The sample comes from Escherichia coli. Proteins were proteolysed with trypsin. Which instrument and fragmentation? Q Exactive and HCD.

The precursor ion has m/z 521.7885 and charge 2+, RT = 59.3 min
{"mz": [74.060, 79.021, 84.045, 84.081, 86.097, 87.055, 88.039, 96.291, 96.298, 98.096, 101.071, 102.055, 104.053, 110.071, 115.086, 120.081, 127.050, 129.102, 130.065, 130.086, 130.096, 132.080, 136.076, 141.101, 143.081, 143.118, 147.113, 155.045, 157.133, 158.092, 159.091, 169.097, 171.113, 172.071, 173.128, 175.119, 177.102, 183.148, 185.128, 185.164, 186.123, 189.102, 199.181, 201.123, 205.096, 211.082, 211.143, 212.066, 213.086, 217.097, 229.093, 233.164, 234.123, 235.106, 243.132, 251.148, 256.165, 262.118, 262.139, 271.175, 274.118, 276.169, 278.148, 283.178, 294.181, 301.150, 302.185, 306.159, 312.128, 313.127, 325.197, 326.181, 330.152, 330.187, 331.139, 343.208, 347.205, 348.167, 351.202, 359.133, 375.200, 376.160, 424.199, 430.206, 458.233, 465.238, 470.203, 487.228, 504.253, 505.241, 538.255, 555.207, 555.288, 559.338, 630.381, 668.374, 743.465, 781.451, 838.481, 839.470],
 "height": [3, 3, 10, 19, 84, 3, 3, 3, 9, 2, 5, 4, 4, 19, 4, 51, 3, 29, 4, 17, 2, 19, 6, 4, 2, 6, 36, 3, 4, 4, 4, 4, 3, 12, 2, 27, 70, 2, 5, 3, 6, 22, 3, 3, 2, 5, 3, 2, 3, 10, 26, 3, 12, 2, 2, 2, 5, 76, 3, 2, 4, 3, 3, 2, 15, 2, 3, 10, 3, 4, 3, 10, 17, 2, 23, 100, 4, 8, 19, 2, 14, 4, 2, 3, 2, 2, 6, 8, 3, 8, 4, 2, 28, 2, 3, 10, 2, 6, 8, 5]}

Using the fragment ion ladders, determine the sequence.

Precursor neutral mass is 1041.562 Da (m/z 521.7885, charge state 2+).

y ladder from the C-terminus, baseline water + proton = 19.018:
y1 175.119: +156.101 = R
y3 343.208: +168.089 = a gap consistent with A + P
y4 458.233: +115.025 = D
y5 555.288: +97.055 = P
y6 668.374: +113.086 = L/I
y7 781.451: +113.077 = L/I
y8 838.481: +57.030 = G
Taking the last y ion from MH+ leaves 204.09 = F with the terminal +57.02

b series from the N-terminal end, starting value H+ (1.007):
b1 205.096: +204.089 = F with the terminal +57.02
b2 262.118: +57.022 = G
b3 375.200: +113.082 = L/I

Sequence with mass gaps: [+57.0215]-FGLLPD[168.089 Da]R. L is written for L/I.

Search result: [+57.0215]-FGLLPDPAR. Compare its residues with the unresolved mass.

PA weighs 168.090, for the gap of 168.089.
Total: 1041.561 Da calculated, 1041.562 Da from the precursor.

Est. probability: 90%
Marked peaks: y1 (175.119), y3 (343.208), y4 (458.233), y5 (555.288), y5^2 (278.148), y6 (668.374), y7 (781.451), y8 (838.481), b1 (205.096), b2 (262.118), b3 (375.200), y1-NH3 (158.092), y3-H2O (325.197), y3-NH3 (326.181), y5-NH3 (538.255), a1 (177.102), a2 (234.123), a3 (347.205), PA-CO internal (141.101), GL-CO internal (143.118), PA internal (169.097), GL internal (171.113), LP-CO internal (183.148), LP internal (211.143), PD internal (213.086), immonium L/I (86.097), immonium D (88.039), immonium F (120.081)